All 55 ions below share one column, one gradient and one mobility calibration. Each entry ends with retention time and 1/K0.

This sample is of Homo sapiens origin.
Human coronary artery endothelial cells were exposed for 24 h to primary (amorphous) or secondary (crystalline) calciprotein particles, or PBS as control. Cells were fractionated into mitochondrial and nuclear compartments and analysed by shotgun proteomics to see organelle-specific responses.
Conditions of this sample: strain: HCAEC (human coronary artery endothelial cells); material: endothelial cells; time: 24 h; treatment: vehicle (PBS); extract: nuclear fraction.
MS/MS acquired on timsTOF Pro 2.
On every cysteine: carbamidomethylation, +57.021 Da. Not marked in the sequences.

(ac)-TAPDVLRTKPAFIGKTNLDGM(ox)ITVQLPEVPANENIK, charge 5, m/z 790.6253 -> 1/K0 1.063, RT 46.7 min
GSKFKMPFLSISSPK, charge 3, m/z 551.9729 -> 1/K0 0.819, RT 32.6 min
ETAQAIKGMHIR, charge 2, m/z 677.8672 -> 1/K0 0.992, RT 12.0 min
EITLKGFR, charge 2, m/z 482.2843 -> 1/K0 0.861, RT 19.1 min
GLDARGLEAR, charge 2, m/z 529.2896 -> 1/K0 0.893, RT 12.8 min
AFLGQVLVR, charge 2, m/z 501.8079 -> 1/K0 0.854, RT 33.5 min
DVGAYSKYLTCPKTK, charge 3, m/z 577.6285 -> 1/K0 0.854, RT 21.0 min
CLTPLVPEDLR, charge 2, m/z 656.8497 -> 1/K0 0.962, RT 36.3 min
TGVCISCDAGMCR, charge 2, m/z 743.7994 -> 1/K0 0.979, RT 18.8 min
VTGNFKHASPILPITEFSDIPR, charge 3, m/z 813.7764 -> 1/K0 0.958, RT 40.1 min
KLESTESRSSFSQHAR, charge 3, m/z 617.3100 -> 1/K0 0.900, RT 8.0 min
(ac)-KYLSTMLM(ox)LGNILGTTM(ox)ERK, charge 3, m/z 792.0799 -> 1/K0 1.007, RT 38.1 min
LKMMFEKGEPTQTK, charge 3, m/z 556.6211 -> 1/K0 0.849, RT 14.9 min
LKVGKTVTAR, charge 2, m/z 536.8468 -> 1/K0 0.870, RT 8.1 min
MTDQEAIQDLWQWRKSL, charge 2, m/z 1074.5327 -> 1/K0 1.241, RT 46.3 min
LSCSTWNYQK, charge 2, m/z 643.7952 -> 1/K0 0.919, RT 15.9 min
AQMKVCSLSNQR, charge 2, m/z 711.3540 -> 1/K0 0.989, RT 10.5 min
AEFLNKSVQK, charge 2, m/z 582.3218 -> 1/K0 0.903, RT 10.8 min
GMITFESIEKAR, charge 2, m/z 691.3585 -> 1/K0 1.014, RT 28.0 min
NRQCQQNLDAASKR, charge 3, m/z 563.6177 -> 1/K0 0.841, RT 7.5 min
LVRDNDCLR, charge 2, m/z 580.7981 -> 1/K0 0.924, RT 9.0 min
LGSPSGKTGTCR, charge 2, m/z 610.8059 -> 1/K0 0.947, RT 7.5 min
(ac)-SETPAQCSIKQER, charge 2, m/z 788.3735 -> 1/K0 1.014, RT 11.5 min
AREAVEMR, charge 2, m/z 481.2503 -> 1/K0 0.852, RT 8.0 min
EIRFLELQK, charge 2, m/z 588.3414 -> 1/K0 0.925, RT 28.4 min
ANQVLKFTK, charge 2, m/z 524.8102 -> 1/K0 0.864, RT 13.2 min
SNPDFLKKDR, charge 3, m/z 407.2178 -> 1/K0 0.711, RT 9.4 min
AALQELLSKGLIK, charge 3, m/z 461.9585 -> 1/K0 0.776, RT 39.1 min
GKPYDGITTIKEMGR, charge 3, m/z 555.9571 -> 1/K0 0.853, RT 19.6 min
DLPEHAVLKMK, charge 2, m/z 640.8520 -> 1/K0 0.941, RT 18.1 min
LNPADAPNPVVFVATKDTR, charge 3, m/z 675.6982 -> 1/K0 0.837, RT 34.8 min
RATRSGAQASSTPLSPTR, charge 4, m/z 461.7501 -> 1/K0 0.857, RT 8.4 min
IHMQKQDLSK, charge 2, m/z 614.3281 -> 1/K0 0.930, RT 8.1 min
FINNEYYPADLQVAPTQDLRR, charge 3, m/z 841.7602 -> 1/K0 1.040, RT 36.6 min
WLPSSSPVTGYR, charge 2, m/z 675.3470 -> 1/K0 0.927, RT 27.6 min
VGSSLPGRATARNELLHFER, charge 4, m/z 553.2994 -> 1/K0 0.841, RT 22.0 min
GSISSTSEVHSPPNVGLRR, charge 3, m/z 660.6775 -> 1/K0 0.912, RT 15.8 min
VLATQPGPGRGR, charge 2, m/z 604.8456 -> 1/K0 0.916, RT 8.4 min
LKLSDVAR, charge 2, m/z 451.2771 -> 1/K0 0.810, RT 14.4 min
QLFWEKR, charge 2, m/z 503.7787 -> 1/K0 0.846, RT 17.7 min
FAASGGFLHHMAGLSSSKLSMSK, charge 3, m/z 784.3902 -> 1/K0 1.039, RT 29.1 min
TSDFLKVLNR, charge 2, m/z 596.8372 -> 1/K0 0.932, RT 28.2 min
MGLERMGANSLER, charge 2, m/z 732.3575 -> 1/K0 1.090, RT 18.9 min
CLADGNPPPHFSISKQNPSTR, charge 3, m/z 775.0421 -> 1/K0 1.026, RT 18.5 min
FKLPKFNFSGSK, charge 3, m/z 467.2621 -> 1/K0 0.785, RT 29.0 min
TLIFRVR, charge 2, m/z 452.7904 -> 1/K0 0.828, RT 20.1 min
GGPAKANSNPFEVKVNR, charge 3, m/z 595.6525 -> 1/K0 0.870, RT 14.5 min
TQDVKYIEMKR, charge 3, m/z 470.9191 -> 1/K0 0.763, RT 11.6 min
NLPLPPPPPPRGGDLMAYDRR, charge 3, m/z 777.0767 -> 1/K0 0.896, RT 32.5 min
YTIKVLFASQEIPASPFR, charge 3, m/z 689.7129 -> 1/K0 0.848, RT 45.0 min
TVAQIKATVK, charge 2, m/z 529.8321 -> 1/K0 0.885, RT 10.4 min
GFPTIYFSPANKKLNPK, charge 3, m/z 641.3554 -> 1/K0 0.962, RT 29.1 min
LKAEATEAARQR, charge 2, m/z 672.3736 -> 1/K0 1.007, RT 7.7 min
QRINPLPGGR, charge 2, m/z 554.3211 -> 1/K0 0.878, RT 11.8 min
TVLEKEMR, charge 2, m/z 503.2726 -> 1/K0 0.859, RT 9.6 min